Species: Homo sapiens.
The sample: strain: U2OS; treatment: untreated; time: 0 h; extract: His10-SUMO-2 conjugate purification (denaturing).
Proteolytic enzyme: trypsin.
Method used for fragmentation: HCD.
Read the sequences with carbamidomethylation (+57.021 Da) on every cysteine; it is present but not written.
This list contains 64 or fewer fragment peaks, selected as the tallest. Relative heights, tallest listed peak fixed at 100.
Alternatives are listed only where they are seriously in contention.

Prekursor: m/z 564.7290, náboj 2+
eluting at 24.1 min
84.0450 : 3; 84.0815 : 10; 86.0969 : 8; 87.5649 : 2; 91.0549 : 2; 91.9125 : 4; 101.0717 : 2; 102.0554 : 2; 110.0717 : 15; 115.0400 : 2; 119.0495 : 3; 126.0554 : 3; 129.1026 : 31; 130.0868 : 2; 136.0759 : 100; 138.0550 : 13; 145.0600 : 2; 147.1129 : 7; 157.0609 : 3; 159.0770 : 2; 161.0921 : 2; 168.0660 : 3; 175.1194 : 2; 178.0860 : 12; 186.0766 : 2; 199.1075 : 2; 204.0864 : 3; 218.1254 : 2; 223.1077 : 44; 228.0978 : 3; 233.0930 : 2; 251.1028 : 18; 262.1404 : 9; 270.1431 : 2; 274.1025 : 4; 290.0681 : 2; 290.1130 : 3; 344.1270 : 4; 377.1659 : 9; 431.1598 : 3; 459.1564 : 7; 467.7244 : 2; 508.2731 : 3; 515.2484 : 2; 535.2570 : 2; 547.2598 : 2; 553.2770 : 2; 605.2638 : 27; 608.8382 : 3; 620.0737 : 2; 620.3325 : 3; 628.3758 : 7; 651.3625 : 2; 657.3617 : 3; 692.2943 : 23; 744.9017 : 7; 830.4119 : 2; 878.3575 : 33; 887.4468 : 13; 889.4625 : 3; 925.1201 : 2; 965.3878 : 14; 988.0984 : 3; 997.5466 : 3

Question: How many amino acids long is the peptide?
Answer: Residues: 10.

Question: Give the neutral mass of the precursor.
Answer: The m/z less the proton mass (1.00728), all multiplied by 2, is 1127.443 Da.

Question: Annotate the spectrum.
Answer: {"y1": 147.1129, "y2": 262.1404, "y3": 377.1659, "y5": 605.2638, "y6": 692.2943, "y8": 878.3575, "y9": 965.3878, "b2": 251.1028, "y1-H2O": 129.1026, "y1-NH3": 130.0868, "b2-H2O": 233.0930, "b3-H2O": 290.1130, "a2": 223.1077, "int SG": 145.0600, "int SGE": 274.1025, "int PMD": 344.1270, "int SPMD": 431.1598, "int PMDD": 459.1564, "imm. E-H2O": 84.0450, "imm. K-NH3": 84.0815, "imm. E": 102.0554, "imm. Y": 136.0759}

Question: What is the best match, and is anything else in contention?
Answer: YSGESPMDDK
Posterior probability: 0.99

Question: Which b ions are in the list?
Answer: b2.